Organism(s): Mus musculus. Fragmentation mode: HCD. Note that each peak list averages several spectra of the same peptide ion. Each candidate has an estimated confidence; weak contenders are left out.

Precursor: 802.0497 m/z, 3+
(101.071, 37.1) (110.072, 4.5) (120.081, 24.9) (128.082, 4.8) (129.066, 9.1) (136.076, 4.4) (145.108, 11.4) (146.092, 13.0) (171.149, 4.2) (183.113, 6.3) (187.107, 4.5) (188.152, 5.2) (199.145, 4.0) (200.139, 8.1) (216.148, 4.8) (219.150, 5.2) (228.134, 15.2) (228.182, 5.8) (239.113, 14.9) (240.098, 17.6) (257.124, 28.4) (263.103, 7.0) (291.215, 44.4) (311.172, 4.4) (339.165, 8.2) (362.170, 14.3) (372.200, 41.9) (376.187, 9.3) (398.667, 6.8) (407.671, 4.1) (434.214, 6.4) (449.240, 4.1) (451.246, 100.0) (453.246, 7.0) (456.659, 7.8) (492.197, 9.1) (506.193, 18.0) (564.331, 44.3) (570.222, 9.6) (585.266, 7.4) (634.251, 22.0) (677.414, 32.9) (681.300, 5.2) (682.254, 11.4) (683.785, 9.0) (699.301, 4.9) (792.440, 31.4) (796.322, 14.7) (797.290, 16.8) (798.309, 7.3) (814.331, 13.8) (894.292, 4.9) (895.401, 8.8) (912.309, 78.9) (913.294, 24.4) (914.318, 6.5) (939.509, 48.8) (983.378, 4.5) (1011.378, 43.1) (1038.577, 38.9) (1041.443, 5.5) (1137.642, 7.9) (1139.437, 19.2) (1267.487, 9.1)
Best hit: [iTRAQ4plex]-ASS[Phospho]PDDDVQQVVFDLIC[Carbamidomethyl]K[iTRAQ4plex] (confidence 0.80) or [iTRAQ4plex]-AS[Phospho]SPDDDVQQVVFDLIC[Carbamidomethyl]K[iTRAQ4plex] (confidence 0.15)
Taxon: Mus musculus
Peak identities (first sequence): imm(Q) = 101.071 | imm(F) = 120.081 | tag ion = 145.108 | internal VV-CO = 171.149 | a1 = 188.152 | internal VV = 199.145 | internal VQ-CO = 200.139 | b1 = 216.148 | internal VQ = 228.134 | internal QQ = 257.124 | internal FD = 263.103 | y1 = 291.215 | internal VFD = 362.170 | b3-H3PO4 = 372.200 | internal FDL = 376.187 | y2-NH3 = 434.214 | y2 = 451.246 | y3 = 564.331 | y4 = 677.414 | b5 = 682.254 | b6-H3PO4 = 699.301 | y5 = 792.440 | b6 = 797.290 | b7-H3PO4 = 814.331 | b7-H2O = 894.292 | b7 = 912.309 | y6 = 939.509 | a8 = 983.378 | b8 = 1011.378 | y7 = 1038.577 | y8 = 1137.642 | b9 = 1139.437 | b10 = 1267.487